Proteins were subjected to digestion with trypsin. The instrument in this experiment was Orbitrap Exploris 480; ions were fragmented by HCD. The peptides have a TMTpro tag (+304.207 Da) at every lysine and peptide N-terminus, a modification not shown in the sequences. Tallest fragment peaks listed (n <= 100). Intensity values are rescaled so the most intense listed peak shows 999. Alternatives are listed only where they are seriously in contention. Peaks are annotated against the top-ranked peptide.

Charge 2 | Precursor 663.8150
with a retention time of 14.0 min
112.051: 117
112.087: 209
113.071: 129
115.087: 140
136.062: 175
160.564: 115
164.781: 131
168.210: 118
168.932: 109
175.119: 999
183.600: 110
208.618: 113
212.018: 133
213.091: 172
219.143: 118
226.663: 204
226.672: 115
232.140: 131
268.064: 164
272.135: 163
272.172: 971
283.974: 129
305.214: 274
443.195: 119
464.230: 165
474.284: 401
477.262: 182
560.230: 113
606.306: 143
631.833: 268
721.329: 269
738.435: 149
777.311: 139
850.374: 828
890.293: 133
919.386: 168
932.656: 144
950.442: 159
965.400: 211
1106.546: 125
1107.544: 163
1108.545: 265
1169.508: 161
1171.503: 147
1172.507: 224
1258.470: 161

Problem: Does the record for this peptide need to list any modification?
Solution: Yes, record deamidation on N2.

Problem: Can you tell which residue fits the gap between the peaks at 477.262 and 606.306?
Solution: For a gap of 129.044, the match is glutamate (E), with residue mass 129.043.

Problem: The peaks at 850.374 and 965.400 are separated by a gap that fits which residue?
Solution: Peak-to-peak difference 115.026; matches asparagine (N) with deamidation, residue mass 115.027.

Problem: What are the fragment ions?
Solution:
175.119,y1
464.230,y4
721.329,y6
850.374,y7
965.400,y8
477.262,b2
606.306,b3
950.442,b6
112.087,Imm-R-NH3
305.214,intact tag

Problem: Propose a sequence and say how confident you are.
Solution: GN(deam)EQESMAR
Confidence: 99%
Alternatives: none

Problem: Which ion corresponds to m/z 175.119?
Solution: That's y1 at m/z 175.119, in other words the last residue (R), charge 1+.